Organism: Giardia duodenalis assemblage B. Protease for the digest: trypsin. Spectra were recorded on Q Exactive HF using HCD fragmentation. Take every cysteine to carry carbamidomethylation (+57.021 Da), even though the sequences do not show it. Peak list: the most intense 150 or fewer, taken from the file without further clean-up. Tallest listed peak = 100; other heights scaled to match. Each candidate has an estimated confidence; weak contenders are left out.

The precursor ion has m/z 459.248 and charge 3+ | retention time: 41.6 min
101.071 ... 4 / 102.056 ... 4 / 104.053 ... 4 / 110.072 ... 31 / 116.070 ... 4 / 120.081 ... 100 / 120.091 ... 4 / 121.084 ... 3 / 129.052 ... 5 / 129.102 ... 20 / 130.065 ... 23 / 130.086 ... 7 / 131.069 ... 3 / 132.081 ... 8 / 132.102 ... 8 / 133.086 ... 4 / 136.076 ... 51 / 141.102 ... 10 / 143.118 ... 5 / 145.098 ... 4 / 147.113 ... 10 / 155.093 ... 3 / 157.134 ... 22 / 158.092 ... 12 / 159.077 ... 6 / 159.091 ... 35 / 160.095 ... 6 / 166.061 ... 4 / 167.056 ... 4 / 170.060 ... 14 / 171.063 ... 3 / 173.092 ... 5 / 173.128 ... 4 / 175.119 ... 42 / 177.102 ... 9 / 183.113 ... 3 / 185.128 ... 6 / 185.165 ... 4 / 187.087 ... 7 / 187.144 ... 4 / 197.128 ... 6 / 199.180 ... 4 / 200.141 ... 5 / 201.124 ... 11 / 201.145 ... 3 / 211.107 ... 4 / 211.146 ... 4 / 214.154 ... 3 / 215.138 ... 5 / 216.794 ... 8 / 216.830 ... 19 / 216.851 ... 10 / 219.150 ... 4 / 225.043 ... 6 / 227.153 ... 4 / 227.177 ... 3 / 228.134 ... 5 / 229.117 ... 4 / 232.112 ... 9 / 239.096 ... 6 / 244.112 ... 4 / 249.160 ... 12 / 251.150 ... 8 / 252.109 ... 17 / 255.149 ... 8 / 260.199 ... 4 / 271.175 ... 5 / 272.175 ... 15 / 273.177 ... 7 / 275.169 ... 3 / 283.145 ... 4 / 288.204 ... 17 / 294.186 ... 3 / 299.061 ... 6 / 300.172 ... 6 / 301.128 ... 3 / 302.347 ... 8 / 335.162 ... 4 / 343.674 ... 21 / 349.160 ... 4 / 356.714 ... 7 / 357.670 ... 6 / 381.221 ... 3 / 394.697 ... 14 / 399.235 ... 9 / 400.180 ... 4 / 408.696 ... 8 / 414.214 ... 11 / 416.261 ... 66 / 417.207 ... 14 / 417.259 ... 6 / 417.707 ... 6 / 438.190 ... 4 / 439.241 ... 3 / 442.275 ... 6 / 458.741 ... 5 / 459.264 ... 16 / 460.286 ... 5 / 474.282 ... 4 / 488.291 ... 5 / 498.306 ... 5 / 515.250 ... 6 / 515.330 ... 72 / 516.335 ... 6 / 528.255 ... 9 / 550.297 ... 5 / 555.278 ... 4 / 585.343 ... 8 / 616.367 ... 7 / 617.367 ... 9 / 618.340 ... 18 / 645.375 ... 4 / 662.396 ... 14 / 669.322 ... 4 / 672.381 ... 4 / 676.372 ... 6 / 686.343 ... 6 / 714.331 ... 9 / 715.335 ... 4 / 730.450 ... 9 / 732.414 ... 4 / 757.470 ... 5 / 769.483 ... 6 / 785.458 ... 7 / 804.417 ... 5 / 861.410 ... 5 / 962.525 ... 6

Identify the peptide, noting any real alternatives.
YIHNWFVQLR (prob. 85%); or YLHNWFVQLR (prob. 10%)
Leucine and isoleucine cannot be told apart here.

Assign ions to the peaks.
175.119,y1
288.204,y2
416.261,y3
515.330,y4
662.396,y5
962.525,y7
550.297,y8^2
414.214,b3
528.255,b4
714.331,b5
357.670,b5^2
861.410,b6
158.092,y1-NH3
271.175,y2-NH3
399.235,y3-NH3
498.306,y4-NH3
645.375,y5-NH3
349.160,b5-NH3^2
249.160,a2
686.343,a5
200.141,int(VQ-CO)
228.134,int(VQ)
251.150,int(IH)
252.109,int(HN)
301.128,int(NW)
438.190,int(HNW)
101.071,imm(Q)
110.072,imm(H)
120.081,imm(F)
136.076,imm(Y)
159.091,imm(W)
121.084,imm(F) iso1
160.095,imm(W) iso1
516.335,y4 iso1
715.335,b5 iso1

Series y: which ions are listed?
y1, y2, y3, y4, y5, y7 and y8.